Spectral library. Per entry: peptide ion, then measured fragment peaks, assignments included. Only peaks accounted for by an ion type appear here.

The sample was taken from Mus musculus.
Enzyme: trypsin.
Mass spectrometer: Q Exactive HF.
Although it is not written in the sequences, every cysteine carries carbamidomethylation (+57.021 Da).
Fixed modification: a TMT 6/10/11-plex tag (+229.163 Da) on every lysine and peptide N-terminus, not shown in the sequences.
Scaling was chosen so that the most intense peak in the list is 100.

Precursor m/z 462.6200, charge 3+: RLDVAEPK
x=102.056 | rel=15 | ann=imm(E)
x=193.640 | rel=9 | ann=b1^2+
x=230.170 | rel=65 | ann=whole tag
x=237.168 | rel=12 | ann=y2^2+
x=307.695 | rel=100 | ann=b3^2+
x=357.230 | rel=6 | ann=b4^2+
x=376.276 | rel=48 | ann=y1
x=386.268 | rel=4 | ann=b1
x=392.748 | rel=7 | ann=b5^2+
x=457.270 | rel=7 | ann=b6^2+
x=473.329 | rel=72 | ann=y2
x=482.329 | rel=6 | ann=b2-17
x=584.361 | rel=7 | ann=y3-18
x=597.357 | rel=39 | ann=b3-17
x=614.383 | rel=19 | ann=b3
x=673.409 | rel=5 | ann=y4
x=696.426 | rel=13 | ann=b4-17
x=713.454 | rel=7 | ann=b4
x=756.493 | rel=4 | ann=a5
x=767.466 | rel=10 | ann=b5-17
x=772.477 | rel=3 | ann=y5
x=784.488 | rel=7 | ann=b5
x=885.537 | rel=12 | ann=a6
x=913.532 | rel=6 | ann=b6
Probability: 90%

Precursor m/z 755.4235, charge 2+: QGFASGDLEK
x=101.072 | rel=5 | ann=imm(Q)
x=102.056 | rel=6 | ann=imm(E)
x=120.081 | rel=5 | ann=imm(F)
x=230.170 | rel=100 | ann=whole tag
x=330.234 | rel=15 | ann=a1
x=358.229 | rel=19 | ann=b1
x=376.276 | rel=32 | ann=y1
x=415.251 | rel=14 | ann=b2
x=505.319 | rel=8 | ann=y2
x=534.325 | rel=12 | ann=a3
x=562.319 | rel=14 | ann=b3
x=605.363 | rel=3 | ann=a4
x=618.403 | rel=20 | ann=y3
x=633.358 | rel=9 | ann=b4
x=720.388 | rel=4 | ann=b5
x=733.431 | rel=3 | ann=y4
x=790.453 | rel=5 | ann=y5
x=877.485 | rel=9 | ann=y6
x=892.438 | rel=23 | ann=b7
x=948.522 | rel=5 | ann=y7
x=1005.524 | rel=3 | ann=b8
x=1134.570 | rel=4 | ann=b9
x=1152.605 | rel=8 | ann=y9
Probability: 99%